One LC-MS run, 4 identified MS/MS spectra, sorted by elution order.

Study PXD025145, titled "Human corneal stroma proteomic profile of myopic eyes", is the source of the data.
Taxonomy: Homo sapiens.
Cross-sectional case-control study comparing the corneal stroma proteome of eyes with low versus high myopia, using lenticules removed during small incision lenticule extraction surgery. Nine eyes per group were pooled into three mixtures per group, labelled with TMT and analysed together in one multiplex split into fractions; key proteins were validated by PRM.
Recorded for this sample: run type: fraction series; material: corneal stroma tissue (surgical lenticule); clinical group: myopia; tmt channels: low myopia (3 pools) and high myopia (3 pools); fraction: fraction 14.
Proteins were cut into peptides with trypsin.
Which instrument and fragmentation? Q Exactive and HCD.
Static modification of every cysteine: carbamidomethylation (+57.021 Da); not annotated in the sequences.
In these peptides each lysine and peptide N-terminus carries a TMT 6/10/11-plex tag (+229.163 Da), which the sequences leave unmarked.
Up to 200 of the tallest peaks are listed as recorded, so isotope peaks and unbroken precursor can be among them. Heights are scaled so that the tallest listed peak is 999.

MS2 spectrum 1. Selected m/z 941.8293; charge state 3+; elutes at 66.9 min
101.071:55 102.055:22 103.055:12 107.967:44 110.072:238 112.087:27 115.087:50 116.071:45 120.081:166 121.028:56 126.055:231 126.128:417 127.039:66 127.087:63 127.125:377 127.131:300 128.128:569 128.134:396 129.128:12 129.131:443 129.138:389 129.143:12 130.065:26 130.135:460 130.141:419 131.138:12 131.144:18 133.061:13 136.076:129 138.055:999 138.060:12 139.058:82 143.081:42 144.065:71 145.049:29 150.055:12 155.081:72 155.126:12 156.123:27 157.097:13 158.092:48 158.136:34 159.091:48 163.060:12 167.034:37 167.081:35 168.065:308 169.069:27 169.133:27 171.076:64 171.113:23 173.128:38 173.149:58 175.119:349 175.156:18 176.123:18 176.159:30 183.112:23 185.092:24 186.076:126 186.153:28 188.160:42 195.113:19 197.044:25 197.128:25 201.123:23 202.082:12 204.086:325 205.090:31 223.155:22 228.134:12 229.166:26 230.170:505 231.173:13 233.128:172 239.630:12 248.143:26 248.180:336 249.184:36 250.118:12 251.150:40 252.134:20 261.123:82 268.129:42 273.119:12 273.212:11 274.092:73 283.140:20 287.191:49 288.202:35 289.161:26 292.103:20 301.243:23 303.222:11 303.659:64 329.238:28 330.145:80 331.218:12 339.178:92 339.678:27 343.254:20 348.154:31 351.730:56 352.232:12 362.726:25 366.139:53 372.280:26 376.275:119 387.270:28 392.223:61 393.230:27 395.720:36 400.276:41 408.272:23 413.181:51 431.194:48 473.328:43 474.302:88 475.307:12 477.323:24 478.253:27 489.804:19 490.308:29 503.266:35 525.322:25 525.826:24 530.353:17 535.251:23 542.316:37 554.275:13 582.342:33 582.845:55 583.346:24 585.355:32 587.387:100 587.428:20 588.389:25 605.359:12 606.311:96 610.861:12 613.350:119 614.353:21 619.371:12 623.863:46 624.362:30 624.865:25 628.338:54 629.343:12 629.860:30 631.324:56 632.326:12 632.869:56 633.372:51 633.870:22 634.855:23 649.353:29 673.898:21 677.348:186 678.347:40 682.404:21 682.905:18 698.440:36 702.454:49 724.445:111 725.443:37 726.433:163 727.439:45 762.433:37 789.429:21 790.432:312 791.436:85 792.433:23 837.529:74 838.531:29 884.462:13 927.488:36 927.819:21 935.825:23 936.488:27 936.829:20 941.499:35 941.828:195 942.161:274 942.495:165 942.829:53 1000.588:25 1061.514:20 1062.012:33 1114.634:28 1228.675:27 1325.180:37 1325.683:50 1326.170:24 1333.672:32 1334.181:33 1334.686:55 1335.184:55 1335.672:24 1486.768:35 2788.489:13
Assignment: TM[Oxidation]QALPYSTVGNSNNYLHLSVLR
Confidence: 0.99
PTMs: oxidation on M2; Calculated mass: 2822.4588 Da; Explained intensity: 54%; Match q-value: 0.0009
Ions assigned: 101.071 imm Q, 110.072 imm H, 112.087 imm R-NH3, 126.128 tag reporter, 127.125 tag reporter, 127.131 tag reporter, 128.128 tag reporter, 128.134 tag reporter, 129.128 tag reporter, 129.131 tag reporter, 129.138 tag reporter, 129.143 tag reporter, 130.135 tag reporter, 130.141 tag reporter, 131.138 tag reporter, 131.144 tag reporter, 136.076 imm Y, 158.092 y1-NH3, 175.119 y1, 176.123 y1 iso1, 230.170 cleaved tag, 231.173 cleaved tag iso1, 288.202 y2, 303.222 a1, 330.145 PYS-H2O internal, 331.218 b1, 348.154 PYS internal, 362.726 y6(2+), 387.270 y3, 474.302 y4, 475.307 y4 iso1, 478.253 b2, 542.316 b3-CH4SO, 587.387 y5, 588.389 y5 iso1, 606.311 b3, 613.350 b4-CH4SO, 614.353 b4-CH4SO iso1, 649.353 y11-H2O(2+), 677.348 b4, 678.347 b4 iso1, 724.445 y6, 725.443 y6 iso1, 726.433 b5-CH4SO, 727.439 b5-CH4SO iso1, 762.433 a5, 790.432 b5, 791.436 b5 iso1, 792.433 b5 iso2, 837.529 y7, 838.531 y7 iso1, 935.825 parent-H2O(3+), 941.828 parent(3+), 942.161 parent(3+) iso1, 942.495 parent(3+) iso2, 942.829 parent(3+) iso3, 1000.588 y8, 1114.634 y9, 1228.675 y10, 1325.180 b22(2+), 1325.683 b22(2+) iso1, 1486.768 y13

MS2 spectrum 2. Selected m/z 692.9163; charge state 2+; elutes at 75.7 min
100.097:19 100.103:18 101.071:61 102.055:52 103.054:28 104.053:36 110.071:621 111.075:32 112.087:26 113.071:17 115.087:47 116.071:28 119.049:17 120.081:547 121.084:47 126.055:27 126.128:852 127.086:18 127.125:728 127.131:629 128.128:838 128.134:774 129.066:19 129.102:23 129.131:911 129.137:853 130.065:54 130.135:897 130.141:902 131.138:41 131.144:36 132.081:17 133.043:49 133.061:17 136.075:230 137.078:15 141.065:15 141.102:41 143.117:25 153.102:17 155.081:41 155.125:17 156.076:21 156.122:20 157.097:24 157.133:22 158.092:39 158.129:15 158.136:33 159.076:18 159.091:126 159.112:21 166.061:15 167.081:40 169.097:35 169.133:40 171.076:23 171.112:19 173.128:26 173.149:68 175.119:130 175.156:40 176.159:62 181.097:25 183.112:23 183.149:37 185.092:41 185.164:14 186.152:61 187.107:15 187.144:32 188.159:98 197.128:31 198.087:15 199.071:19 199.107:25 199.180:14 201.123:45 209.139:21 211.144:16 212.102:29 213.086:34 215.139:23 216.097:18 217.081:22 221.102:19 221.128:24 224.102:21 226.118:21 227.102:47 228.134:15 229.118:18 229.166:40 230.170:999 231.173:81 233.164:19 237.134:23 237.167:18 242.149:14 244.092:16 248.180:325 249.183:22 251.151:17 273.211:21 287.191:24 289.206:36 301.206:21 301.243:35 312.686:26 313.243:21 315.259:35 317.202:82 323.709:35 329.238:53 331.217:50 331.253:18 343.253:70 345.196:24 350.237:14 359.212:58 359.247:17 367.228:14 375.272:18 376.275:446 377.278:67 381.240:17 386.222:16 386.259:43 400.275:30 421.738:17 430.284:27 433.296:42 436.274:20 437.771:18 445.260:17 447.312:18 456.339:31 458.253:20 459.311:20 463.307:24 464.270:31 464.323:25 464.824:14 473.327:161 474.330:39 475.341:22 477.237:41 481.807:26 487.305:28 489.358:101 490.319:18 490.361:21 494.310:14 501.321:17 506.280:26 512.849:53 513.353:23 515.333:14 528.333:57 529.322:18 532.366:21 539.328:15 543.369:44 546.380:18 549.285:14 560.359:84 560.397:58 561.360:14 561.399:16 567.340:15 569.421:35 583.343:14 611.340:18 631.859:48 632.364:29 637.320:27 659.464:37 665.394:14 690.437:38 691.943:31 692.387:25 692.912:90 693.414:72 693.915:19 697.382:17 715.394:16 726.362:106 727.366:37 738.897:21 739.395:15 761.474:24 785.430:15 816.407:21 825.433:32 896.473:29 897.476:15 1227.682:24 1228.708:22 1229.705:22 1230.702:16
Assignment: SFFDVALK
Confidence: 0.98
PTMs: only the fixed ones; Calculated mass: 1383.8168 Da; Explained intensity: 64%; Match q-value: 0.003
Ions assigned: 120.081 imm F, 121.084 imm F iso1, 126.128 tag reporter, 127.125 tag reporter, 127.131 tag reporter, 128.128 tag reporter, 128.134 tag reporter, 129.131 tag reporter, 129.137 tag reporter, 130.135 tag reporter, 130.141 tag reporter, 131.138 tag reporter, 131.144 tag reporter, 230.170 cleaved tag, 231.173 cleaved tag iso1, 289.206 a1, 317.202 b1, 359.247 y1-NH3, 376.275 y1, 377.278 y1 iso1, 436.274 a2, 464.270 b2, 489.358 y2, 490.361 y2 iso1, 543.369 y3-NH3, 560.397 y3, 561.399 y3 iso1, 583.343 a3, 611.340 b3, 659.464 y4, 692.912 parent(2+), 693.414 parent(2+) iso1, 693.915 parent(2+) iso2, 726.362 b4, 727.366 b4 iso1, 825.433 b5, 896.473 b6, 897.476 b6 iso1

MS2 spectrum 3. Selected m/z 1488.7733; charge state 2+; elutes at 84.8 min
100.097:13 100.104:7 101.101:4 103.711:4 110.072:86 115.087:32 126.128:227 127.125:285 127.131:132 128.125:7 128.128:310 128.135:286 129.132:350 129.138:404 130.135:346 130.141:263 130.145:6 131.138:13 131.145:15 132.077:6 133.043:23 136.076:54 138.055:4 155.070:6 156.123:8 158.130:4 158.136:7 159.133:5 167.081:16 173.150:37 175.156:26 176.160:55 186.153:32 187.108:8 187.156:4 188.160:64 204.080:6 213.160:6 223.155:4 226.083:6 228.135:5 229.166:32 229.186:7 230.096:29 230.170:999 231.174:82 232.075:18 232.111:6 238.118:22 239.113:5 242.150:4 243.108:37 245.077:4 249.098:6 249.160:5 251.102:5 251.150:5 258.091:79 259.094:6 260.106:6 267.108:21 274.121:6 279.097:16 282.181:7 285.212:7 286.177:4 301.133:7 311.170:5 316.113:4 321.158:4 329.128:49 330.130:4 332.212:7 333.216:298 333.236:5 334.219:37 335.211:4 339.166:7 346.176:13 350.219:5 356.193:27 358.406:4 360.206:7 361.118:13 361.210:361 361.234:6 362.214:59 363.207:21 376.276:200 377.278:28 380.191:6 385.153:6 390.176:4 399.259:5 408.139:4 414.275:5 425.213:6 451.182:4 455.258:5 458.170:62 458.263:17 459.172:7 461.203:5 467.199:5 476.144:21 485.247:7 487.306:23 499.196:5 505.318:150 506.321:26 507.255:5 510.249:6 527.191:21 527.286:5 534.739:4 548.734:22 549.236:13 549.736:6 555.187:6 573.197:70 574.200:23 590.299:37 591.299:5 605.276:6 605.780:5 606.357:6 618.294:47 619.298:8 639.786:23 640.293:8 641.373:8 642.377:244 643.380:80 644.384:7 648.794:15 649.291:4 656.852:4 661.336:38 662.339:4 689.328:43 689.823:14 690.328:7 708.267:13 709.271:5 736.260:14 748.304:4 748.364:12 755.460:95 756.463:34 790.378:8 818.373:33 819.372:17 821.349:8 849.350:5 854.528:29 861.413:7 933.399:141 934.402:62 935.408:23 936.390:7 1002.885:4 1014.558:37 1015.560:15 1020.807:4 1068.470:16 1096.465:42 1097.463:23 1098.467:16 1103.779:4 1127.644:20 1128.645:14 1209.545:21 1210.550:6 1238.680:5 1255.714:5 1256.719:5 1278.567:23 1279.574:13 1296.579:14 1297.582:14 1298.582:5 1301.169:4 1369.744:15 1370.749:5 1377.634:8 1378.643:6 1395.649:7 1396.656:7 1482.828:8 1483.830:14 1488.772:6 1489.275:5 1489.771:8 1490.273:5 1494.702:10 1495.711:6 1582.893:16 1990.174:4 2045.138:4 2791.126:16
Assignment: MPCAEDYLSVVLNQLCVLHEK
Confidence: 0.99
PTMs: only the fixed ones; Calculated mass: 2975.5325 Da; Explained intensity: 89%; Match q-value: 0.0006
Ions assigned: 110.072 imm H, 126.128 tag reporter, 127.125 tag reporter, 127.131 tag reporter, 128.125 tag reporter, 128.128 tag reporter, 128.135 tag reporter, 129.132 tag reporter, 129.138 tag reporter, 130.135 tag reporter, 130.141 tag reporter, 130.145 tag reporter, 131.138 tag reporter, 131.145 tag reporter, 133.043 imm C(cam), 136.076 imm Y, 187.108 SV internal, 204.080 CA-CO internal, 213.160 VL internal, 223.155 LH-CO internal, 228.135 LN internal, 230.096 PC-CO internal, 230.170 cleaved tag, 231.174 cleaved tag iso1, 232.075 CA internal, 232.111 CV-CO internal, 239.113 HE-CO internal, 242.150 QL internal, 243.108 NQ internal, 245.077 ED internal, 249.098 HE-H2O internal, 251.102 DY-CO internal, 251.150 LH internal, 258.091 PC internal, 259.094 PC internal iso1, 260.106 CV internal, 267.108 HE internal, 274.121 LC internal, 279.097 DY internal, 286.177 SVV internal, 316.113 AED internal, 329.128 PCA internal, 330.130 PCA internal iso1, 333.216 a1, 334.219 a1 iso1, 350.219 VLH internal, 356.193 LNQ internal, 361.118 CAE internal, 361.210 b1, 362.214 b1 iso1, 376.276 y1, 377.278 y1 iso1, 380.191 LHE internal, 399.259 LSVV internal, 408.139 EDY internal, 455.258 VLNQ internal, 458.170 PCAE internal, 458.263 b2, 459.172 PCAE internal iso1, 476.144 CAED internal, 487.306 y2-H2O, 505.318 y2, 506.321 y2 iso1, 510.249 CVLH internal, 573.197 PCAED internal, 574.200 PCAED internal iso1, 590.299 a3, 591.299 a3 iso1, 618.294 b3, 619.298 b3 iso1, 642.377 y3, 643.380 y3 iso1, 644.384 y3 iso2, 661.336 a4, 662.339 a4 iso1, 689.328 b4, 690.328 b4 iso1, 736.260 PCAEDY internal, 755.460 y4, 756.463 y4 iso1, 790.378 a5, 818.373 b5, 819.372 b5 iso1, 854.528 y5, 933.399 b6, 934.402 b6 iso1, 935.408 b6 iso2, 1014.558 y6, 1015.560 y6 iso1, 1068.470 a7, 1096.465 b7, 1097.463 b7 iso1, 1098.467 b7 iso2, 1127.644 y7, 1128.645 y7 iso1, 1209.545 b8, 1210.550 b8 iso1, 1238.680 y8-NH3, 1278.567 b9-H2O, 1279.574 b9-H2O iso1, 1296.579 b9, 1297.582 b9 iso1, 1298.582 b9 iso2, 1369.744 y9, 1370.749 y9 iso1, 1377.634 b10-H2O, 1378.643 b10-H2O iso1, 1395.649 b10, 1396.656 b10 iso1, 1482.828 y10, 1488.772 parent(2+), 1489.275 parent(2+) iso1, 1489.771 parent(2+) iso2, 1490.273 parent(2+) iso3, 1494.702 b11, 1495.711 b11 iso1

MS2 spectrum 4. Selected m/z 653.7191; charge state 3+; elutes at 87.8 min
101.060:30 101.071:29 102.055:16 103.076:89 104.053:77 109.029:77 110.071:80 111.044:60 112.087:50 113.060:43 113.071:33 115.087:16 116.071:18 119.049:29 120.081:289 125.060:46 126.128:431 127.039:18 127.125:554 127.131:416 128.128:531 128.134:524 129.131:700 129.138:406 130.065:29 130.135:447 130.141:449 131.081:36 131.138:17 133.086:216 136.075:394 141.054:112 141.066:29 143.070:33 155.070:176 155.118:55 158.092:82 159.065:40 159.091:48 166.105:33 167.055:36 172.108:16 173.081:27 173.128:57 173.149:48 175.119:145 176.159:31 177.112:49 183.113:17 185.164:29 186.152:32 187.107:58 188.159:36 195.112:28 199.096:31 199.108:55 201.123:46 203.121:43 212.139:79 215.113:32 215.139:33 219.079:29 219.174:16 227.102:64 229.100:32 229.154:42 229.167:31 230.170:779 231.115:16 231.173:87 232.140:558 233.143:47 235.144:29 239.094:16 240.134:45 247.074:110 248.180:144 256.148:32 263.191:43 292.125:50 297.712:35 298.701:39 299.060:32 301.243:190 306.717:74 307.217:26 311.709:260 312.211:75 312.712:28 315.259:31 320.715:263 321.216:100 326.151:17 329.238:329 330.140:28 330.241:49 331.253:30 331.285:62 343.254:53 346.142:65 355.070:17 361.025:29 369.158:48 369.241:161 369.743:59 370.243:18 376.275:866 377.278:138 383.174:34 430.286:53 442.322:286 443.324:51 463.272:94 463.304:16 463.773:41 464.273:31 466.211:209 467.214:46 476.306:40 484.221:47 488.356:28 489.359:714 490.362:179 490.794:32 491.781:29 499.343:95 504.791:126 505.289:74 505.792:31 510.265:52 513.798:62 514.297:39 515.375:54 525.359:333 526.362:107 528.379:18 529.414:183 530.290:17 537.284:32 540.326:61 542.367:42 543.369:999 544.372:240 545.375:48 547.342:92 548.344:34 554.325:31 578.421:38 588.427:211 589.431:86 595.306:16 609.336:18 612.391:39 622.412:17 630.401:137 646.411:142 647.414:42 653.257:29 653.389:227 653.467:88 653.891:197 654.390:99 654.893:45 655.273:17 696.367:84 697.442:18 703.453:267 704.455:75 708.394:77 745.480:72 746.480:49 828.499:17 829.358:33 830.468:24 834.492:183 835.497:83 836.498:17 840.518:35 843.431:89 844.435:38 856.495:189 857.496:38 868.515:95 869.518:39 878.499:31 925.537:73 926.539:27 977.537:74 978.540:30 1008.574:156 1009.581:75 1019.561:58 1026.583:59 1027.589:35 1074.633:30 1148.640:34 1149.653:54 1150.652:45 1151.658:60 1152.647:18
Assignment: VLTPPMGTVMDVLK
Confidence: 0.99
PTMs: only the fixed ones; Calculated mass: 1958.1350 Da; Explained intensity: 54%; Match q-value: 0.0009
Ions assigned: 104.053 imm M, 126.128 tag reporter, 127.125 tag reporter, 127.131 tag reporter, 128.128 tag reporter, 128.134 tag reporter, 129.131 tag reporter, 129.138 tag reporter, 130.135 tag reporter, 130.141 tag reporter, 131.138 tag reporter, 230.170 cleaved tag, 231.173 cleaved tag iso1, 301.243 a1, 326.151 PPM internal, 329.238 b1, 330.241 b1 iso1, 346.142 VMD internal, 376.275 y1, 377.278 y1 iso1, 383.174 PPMG internal, 442.322 b2, 443.324 b2 iso1, 484.221 PPMGT internal, 489.359 y2, 490.362 y2 iso1, 515.375 a3, 525.359 b3-H2O, 526.362 b3-H2O iso1, 543.369 b3, 544.372 b3 iso1, 545.375 b3 iso2, 588.427 y3, 589.431 y3 iso1, 622.412 b4-H2O, 703.453 y4, 704.455 y4 iso1, 834.492 y5, 835.497 y5 iso1, 836.498 y5 iso2, 840.518 a6, 868.515 b6, 869.518 b6 iso1, 925.537 b7, 926.539 b7 iso1, 1008.574 b8-H2O, 1009.581 b8-H2O iso1, 1026.583 b8, 1027.589 b8 iso1